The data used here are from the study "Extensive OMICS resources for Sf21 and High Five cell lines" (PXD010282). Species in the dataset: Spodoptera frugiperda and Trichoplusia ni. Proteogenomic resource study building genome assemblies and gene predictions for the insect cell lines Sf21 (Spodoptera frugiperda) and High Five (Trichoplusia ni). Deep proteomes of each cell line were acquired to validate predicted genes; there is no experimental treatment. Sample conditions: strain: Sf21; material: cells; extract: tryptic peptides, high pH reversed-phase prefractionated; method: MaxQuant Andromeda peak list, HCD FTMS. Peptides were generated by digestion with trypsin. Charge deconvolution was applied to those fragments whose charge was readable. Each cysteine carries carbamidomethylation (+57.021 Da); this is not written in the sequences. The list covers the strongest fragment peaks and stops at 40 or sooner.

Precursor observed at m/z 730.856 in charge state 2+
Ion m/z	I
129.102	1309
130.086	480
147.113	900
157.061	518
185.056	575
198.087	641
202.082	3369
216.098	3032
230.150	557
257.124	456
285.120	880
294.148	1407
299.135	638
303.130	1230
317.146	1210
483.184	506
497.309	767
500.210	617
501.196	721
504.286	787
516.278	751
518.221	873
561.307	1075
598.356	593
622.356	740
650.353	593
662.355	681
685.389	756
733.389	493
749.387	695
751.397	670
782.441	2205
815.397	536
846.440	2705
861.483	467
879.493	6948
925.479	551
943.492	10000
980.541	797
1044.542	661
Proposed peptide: SNTNTPPSTGPIM(ox)K (confidence 0.99)
Modifications: oxidation on M13 | Formula: C60H101N17O23S | Monoisotopic mass: 1459.6977 Da | Intensity explained: 89% | Bonds covered: 11 of 13 | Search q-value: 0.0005 | Neutral mass: 1459.697 Da
Identified fragments: 147.113 -> y_1 +K, 294.148 -> y_2 +M(ox), 504.286 -> y_4 +PI, 561.307 -> y_5 +G, 662.355 -> y_6 +T, 749.387 -> y_7 +S, 846.440 -> y_8 +P, 943.492 -> y_9 +P, 1044.542 -> y_10 +T, 202.082 -> b_2 +SN, 303.130 -> b_3 +T, 518.221 -> b_5 +NT, 129.102 -> y_1-H2O, 130.086 -> y_1-NH3, 230.150 -> y_2-CH4SO, 497.309 -> y_5-CH4SO, 598.356 -> y_6-CH4SO, 685.389 -> y_7-CH4SO, 782.441 -> y_8-CH4SO, 879.493 -> y_9-CH4SO, 925.479 -> y_9-H2O, 980.541 -> y_10-CH4SO, 185.056 -> b_2-NH3, 285.120 -> b_3-H2O, 500.210 -> b_5-H2O, 501.196 -> b_5-NH3, 198.087 -> internal NT-H2O, 216.098 -> internal NT, 299.135 -> internal TNT-H2O, 317.146 -> internal TNT